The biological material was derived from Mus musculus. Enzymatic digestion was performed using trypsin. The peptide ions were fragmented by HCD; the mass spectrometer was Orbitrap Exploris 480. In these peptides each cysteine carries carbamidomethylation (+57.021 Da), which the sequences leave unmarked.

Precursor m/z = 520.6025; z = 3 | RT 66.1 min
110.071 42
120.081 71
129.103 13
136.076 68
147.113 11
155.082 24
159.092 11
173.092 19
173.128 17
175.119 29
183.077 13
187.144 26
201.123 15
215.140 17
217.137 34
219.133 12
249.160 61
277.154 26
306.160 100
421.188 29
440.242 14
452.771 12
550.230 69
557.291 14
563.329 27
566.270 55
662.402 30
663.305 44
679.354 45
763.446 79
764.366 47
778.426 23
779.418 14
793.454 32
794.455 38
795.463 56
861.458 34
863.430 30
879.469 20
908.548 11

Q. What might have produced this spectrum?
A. EAFVHIVTLEDMR (0.99)

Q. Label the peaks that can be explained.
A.
m/z 175.119: y1
m/z 306.160: y2
m/z 421.188: y3
m/z 550.230: y4
m/z 663.305: y5
m/z 764.366: y6
m/z 863.430: y7
m/z 557.291: y9++
m/z 183.077: b2-H2O
m/z 566.270: b5-H2O
m/z 679.354: b6-H2O
m/z 778.426: b7-H2O
m/z 879.469: b8-H2O
m/z 440.242: b8-H2O++
m/z 173.092: a2
m/z 173.128: internal VT-CO
m/z 187.144: internal TL-CO
m/z 201.123: internal VT
m/z 215.140: internal TL
m/z 110.071: immonium H
m/z 120.081: immonium F

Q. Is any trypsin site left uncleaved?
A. No, none.

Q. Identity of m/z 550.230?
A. mz=550.230; ion=y4; description=the last 4 residues (EDMR), charge 1+

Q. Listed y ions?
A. y1, y2, y3, y4, y5, y6, y7 and y9.